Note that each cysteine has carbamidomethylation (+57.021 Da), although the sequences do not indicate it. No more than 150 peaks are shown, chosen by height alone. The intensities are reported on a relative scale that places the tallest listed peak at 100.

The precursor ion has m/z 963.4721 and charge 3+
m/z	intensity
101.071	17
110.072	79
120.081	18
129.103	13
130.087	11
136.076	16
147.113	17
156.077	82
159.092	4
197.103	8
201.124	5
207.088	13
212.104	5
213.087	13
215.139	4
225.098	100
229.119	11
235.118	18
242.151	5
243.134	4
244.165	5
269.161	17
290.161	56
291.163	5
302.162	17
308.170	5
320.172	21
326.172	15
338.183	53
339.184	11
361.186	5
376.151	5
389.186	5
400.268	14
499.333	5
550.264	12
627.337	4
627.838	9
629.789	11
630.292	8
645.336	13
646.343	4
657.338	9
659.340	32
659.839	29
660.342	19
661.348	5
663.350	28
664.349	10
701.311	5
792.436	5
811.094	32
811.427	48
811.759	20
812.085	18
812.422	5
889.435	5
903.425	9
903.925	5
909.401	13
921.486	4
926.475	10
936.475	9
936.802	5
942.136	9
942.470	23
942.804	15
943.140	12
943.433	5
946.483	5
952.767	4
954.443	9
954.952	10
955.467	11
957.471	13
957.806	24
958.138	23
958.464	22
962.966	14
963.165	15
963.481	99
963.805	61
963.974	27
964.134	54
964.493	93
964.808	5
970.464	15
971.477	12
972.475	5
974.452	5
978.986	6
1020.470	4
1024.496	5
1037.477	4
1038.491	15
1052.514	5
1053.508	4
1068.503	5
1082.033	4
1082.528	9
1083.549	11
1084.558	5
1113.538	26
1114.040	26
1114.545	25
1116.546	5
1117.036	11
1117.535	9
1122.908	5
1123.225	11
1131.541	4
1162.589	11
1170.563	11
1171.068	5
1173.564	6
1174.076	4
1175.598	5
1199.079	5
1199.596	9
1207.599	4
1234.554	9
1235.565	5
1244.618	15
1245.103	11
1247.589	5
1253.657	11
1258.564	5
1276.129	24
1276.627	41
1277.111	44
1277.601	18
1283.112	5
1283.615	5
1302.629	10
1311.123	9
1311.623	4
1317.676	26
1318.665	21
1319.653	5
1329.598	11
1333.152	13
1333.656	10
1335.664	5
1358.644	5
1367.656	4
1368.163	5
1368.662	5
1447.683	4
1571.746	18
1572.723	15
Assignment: HSLPDLPYDYGALEPHINAQIM[+15.9949]QLH
Confidence: high, 99%
Modified residues: oxidation on M22; Error: -0.6 ppm; Bond coverage: 14 of 24; Protein's organism: Homo sapiens; Measured neutral mass: 2887.394 Da; Order not fixed by the main ion series: H1-S2, P4-D5, P7-D9, Y10-G11, L13-E14, P15-H16, N18-A19, I21-Q23
Identified fragments: {"156.077": "y_1", "269.161": "y_2", "657.338": "y_5", "970.464": "y_8", "1083.549": "y_9", "1317.676": "y_11", "659.340": "y_11²⁺", "1113.538": "y_19²⁺", "1276.129": "y_22²⁺", "225.098": "b_2", "338.183": "b_3", "550.264": "b_5", "663.350": "b_6", "1038.491": "b_9", "1258.564": "b_11", "629.789": "b_11²⁺", "1329.598": "b_12", "1571.746": "b_14", "903.425": "b_16²⁺", "1052.514": "b_19²⁺", "1116.546": "b_20²⁺", "792.436": "y_7-CH4SO", "1367.656": "y_24-NH3²⁺", "207.088": "b_2-H2O", "320.172": "b_3-H2O", "645.336": "b_6-H2O", "1020.470": "b_9-H2O", "1358.644": "b_24-NH3²⁺", "197.103": "a_2", "942.136": "parent-CH4SO³⁺", "957.471": "parent-H2O³⁺", "201.124": "internal SL", "213.087": "internal PD", "215.139": "internal LE-CO", "229.119": "internal DL", "235.118": "internal PH", "242.151": "internal QI", "243.134": "internal LE", "326.172": "internal LPD", "376.151": "internal PYD", "389.186": "internal QIM[+15.9949]", "701.311": "internal PDLPYD", "101.071": "imm. Q", "110.072": "imm. H", "136.076": "imm. Y", "339.184": "b_3+i", "630.292": "b_11²⁺+i", "646.343": "b_6-H2O+i", "659.839": "y_11²⁺+i", "660.342": "y_11²⁺+2i", "664.349": "b_6+i", "903.925": "b_16²⁺+i", "942.470": "parent-CH4SO³⁺+i", "942.804": "parent-CH4SO³⁺+2i", "943.140": "parent-CH4SO³⁺+3i", "957.806": "parent-H2O³⁺+i", "958.138": "parent-H2O³⁺+2i", "958.464": "parent-H2O³⁺+3i", "1084.558": "y_9+i", "1114.040": "y_19²⁺+i", "1114.545": "y_19²⁺+2i", "1276.627": "y_22²⁺+i", "1368.163": "y_24-NH3²⁺+i", "1368.662": "y_24-NH3²⁺+2i"}

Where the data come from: The sample comes from Homo sapiens. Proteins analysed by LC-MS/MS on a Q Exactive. The sample: method: Q Exactive, LC-MS/MS. Fragment ions were generated by HCD.